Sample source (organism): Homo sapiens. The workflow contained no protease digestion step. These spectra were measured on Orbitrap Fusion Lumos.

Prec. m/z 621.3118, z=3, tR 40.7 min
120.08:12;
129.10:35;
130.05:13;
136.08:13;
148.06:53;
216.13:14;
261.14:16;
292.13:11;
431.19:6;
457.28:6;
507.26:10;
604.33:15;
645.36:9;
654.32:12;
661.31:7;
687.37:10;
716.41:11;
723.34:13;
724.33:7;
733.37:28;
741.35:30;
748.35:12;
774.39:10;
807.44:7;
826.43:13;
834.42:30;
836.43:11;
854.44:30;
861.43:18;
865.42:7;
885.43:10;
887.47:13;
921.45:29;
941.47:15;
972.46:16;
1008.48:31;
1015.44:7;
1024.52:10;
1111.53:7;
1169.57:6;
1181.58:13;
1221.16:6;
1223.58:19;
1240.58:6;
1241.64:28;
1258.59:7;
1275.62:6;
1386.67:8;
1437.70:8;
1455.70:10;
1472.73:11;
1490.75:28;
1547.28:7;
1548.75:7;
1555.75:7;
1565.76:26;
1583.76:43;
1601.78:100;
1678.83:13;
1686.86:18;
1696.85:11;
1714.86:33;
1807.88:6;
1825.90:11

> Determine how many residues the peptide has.
A total of 16 residues.

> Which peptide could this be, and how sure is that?
1. SKYQFSLSSTEKSQIE - 98%

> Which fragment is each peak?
[(120.08, "imm(F)"), (130.05, "y1-18"), (136.08, "imm(Y)"), (148.06, "y1"), (216.13, "b2"), (261.14, "y2"), (292.13, "int YQ"), (457.28, "int KSQI"), (507.26, "b4"), (604.33, "y5"), (654.32, "b5"), (723.34, "b6-18"), (724.33, "b6-17"), (733.37, "y6"), (741.35, "b6"), (834.42, "y7"), (836.43, "b7-18"), (854.44, "b7"), (921.45, "y8"), (941.47, "b8"), (1008.48, "y9"), (1240.58, "b11-18"), (1258.59, "b11"), (1455.70, "b13-18"), (1583.76, "b14-18"), (1601.78, "b14"), (1686.86, "a15"), (1696.85, "b15-18"), (1714.86, "b15")]

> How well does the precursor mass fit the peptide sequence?
The expected m/z is 621.3108, making the error +1.6 ppm.

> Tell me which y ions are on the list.
y1, y2, y5, y6, y7, y8 and y9.